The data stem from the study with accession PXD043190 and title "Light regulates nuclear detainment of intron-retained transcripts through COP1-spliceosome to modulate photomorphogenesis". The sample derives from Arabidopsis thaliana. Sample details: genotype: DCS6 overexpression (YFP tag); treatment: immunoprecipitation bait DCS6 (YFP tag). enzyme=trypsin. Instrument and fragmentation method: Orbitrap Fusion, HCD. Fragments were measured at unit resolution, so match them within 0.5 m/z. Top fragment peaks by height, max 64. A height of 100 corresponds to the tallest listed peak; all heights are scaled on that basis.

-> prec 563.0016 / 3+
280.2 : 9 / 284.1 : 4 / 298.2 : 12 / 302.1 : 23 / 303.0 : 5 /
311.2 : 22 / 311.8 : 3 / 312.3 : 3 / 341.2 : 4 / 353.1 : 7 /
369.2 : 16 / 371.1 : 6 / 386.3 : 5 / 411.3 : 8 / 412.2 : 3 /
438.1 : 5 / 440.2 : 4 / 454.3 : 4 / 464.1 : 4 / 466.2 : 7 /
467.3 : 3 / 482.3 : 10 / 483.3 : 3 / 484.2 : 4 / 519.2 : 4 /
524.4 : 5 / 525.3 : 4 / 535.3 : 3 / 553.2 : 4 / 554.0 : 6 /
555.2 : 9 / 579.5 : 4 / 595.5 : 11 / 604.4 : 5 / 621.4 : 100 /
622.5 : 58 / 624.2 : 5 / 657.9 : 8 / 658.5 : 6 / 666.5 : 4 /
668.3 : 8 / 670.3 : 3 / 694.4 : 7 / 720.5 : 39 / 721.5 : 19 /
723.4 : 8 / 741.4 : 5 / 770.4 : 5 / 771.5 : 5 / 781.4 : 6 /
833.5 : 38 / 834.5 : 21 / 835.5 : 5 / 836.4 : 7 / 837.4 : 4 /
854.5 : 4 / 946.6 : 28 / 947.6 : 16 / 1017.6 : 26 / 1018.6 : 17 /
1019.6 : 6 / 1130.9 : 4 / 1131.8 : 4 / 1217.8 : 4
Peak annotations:
411.3: y3
524.4: y4
621.4: y5
311.2: y5^2
720.5: y6
833.5: y7
946.6: y8
1017.6: y9
1130.9: y10
1217.8: y11
657.9: y12^2
302.1: b3
670.3: b7
741.4: b8
854.5: b9
484.2: b10^2
604.4: y5-NH3
836.4: b9-H2O
721.5: y6+i
834.5: y7+i
837.4: b9-H2O+i
947.6: y8+i
1018.6: y9+i
Leading candidate: SVDAPSLALLVPIVHR [0.99]
Matched intensity: 58%; Cleavages seen: 11 of 15; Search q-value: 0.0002; Neutral mass: 1685.983 Da